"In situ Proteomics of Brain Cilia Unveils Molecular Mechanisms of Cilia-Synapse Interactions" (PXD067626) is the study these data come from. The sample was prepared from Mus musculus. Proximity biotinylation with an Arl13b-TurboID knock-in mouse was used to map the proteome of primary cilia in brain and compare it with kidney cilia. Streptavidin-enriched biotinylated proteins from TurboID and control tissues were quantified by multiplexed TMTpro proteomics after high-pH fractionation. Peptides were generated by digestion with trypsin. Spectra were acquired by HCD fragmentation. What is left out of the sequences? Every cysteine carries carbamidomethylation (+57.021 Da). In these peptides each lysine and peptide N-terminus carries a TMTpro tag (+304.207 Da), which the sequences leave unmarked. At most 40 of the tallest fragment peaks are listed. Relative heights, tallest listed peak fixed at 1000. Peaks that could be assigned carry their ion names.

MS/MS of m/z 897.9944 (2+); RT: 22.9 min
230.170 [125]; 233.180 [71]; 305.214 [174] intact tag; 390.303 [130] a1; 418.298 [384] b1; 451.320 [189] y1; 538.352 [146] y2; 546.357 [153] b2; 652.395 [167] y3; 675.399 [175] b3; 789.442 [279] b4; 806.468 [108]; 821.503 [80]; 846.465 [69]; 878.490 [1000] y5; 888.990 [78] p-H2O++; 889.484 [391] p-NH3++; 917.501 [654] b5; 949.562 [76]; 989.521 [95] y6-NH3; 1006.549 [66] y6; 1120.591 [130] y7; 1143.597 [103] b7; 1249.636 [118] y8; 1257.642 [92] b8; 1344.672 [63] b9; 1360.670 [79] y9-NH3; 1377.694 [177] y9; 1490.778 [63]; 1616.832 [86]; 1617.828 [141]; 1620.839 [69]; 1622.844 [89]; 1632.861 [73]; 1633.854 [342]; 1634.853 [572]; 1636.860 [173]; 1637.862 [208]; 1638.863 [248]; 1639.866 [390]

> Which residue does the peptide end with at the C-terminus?
K, that is, lysine.

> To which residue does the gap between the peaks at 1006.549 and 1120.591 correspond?
A residue mass of 114.043, that of asparagine (N), matches the observed gap of 114.042.

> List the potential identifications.
1. IQENQPENSK: 99%

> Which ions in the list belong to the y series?
y1, y2, y3, y5, y6, y7, y8 and y9.